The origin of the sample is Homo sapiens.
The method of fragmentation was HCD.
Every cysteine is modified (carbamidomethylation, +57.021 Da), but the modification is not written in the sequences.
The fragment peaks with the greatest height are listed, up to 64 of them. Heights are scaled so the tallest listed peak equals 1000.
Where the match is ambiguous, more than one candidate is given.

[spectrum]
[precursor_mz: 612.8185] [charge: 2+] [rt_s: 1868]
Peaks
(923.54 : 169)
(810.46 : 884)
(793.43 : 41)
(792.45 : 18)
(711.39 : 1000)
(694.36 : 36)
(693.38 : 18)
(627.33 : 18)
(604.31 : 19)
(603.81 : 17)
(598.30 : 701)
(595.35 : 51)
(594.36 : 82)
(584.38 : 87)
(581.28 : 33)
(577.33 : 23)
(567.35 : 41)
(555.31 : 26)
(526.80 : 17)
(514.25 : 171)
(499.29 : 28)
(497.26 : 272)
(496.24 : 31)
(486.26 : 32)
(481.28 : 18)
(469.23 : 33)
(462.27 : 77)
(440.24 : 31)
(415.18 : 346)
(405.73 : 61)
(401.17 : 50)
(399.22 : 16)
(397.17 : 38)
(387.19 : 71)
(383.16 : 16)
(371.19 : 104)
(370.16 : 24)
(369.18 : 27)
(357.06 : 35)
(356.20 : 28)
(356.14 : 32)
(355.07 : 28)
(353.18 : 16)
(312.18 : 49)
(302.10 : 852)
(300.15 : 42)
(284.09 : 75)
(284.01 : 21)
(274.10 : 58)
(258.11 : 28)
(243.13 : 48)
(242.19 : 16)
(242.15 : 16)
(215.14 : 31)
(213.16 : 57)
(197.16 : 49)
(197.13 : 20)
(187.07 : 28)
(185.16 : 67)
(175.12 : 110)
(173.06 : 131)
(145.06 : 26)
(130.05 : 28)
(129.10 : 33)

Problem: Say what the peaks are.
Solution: 175.12 (y(1) +R), 312.18 (y(2) +H), 440.24 (y(3) +Q), 497.26 (y(4) +G), 598.30 (y(5) +T), 711.39 (y(6) +I), 356.20 (y(6)++), 810.46 (y(7) +V), 405.73 (y(7)++), 923.54 (y(8) +I), 462.27 (y(8)++), 526.80 (y(9)++ +E), 555.31 (y(10)++ +G), 173.06 (b(2) +DG), 302.10 (b(3) +E), 415.18 (b(4) +I), 514.25 (b(5) +V), 627.33 (b(6) +I), 581.28 (y(5)-NH3), 693.38 (y(6)-H2O), 694.36 (y(6)-NH3), 792.45 (y(7)-H2O), 793.43 (y(7)-NH3), 284.09 (b(3)-H2O), 397.17 (b(4)-H2O), 496.24 (b(5)-H2O), 145.06 (a(2)), 274.10 (a(3)), 387.19 (a(4)), 486.26 (a(5)), 603.81 (parent-H2O++), 604.31 (parent-NH3++), 185.16 (int(IV-CO)), 187.07 (int(GE)), 197.13 (int(IT-H2O)), 213.16 (int(IV)), 215.14 (int(IT)), 243.13 (int(EI)), 300.15 (int(GEI)), 399.22 (int(GEIV))

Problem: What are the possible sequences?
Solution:
* DGEIVITGQHR | 0.99

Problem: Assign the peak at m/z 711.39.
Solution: That's y(6) at m/z 711.39, in other words the last 6 residues (ITGQHR), charge 1+.